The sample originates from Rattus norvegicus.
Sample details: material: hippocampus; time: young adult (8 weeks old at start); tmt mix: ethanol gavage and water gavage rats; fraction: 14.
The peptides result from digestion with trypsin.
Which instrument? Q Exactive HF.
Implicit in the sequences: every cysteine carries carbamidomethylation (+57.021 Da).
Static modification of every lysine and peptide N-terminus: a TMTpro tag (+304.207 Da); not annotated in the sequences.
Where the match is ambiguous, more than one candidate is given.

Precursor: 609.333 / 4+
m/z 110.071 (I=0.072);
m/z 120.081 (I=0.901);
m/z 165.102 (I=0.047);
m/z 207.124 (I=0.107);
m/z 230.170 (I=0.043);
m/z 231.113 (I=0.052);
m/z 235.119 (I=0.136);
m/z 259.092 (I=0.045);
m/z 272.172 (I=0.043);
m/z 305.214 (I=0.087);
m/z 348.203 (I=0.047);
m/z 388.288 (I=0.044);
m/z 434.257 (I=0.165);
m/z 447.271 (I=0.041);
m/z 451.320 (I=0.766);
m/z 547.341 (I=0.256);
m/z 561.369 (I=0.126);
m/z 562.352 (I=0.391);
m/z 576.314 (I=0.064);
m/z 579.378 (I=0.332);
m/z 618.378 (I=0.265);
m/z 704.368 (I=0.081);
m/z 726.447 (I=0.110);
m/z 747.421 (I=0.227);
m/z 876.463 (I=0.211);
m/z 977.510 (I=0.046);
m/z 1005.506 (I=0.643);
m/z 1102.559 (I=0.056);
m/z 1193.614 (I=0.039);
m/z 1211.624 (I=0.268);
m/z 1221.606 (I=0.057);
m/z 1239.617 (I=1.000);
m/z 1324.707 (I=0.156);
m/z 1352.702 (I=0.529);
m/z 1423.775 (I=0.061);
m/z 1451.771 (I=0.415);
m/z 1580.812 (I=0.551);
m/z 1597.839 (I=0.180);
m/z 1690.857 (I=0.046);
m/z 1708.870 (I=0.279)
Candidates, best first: {"ELAEEEPHLVEQFQK": "secure, 99%"}
Modifications: only the fixed ones
Molecular formula: C97[13C]14H174N22[15N]4O34
Calculated mass: 2433.3037 Da
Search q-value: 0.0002
Measured neutral mass: 2433.303 Da
Identified fragments: 110.071 imm(H), 120.081 imm(F), 207.124 int(PH-CO), 235.119 int(PH), 259.092 int(EE), 305.214 intact tag, 348.203 int(PHL), 434.257 b_1, 447.271 int(PHLV), 451.320 y_1, 547.341 b_2, 561.369 y_2-H2O, 562.352 y_2-NH3, 576.314 int(PHLVE), 579.378 y_2, 618.378 b_3, 704.368 int(PHLVEQ), 726.447 y_3, 747.421 b_4, 876.463 b_5, 977.510 a_6, 1005.506 b_6, 1102.559 b_7, 1211.624 a_8, 1221.606 b_8-H2O, 1239.617 b_8, 1324.707 a_9, 1352.702 b_9, 1423.775 a_10, 1451.771 b_10, 1580.812 b_11, 1690.857 b_12-H2O, 1708.870 b_12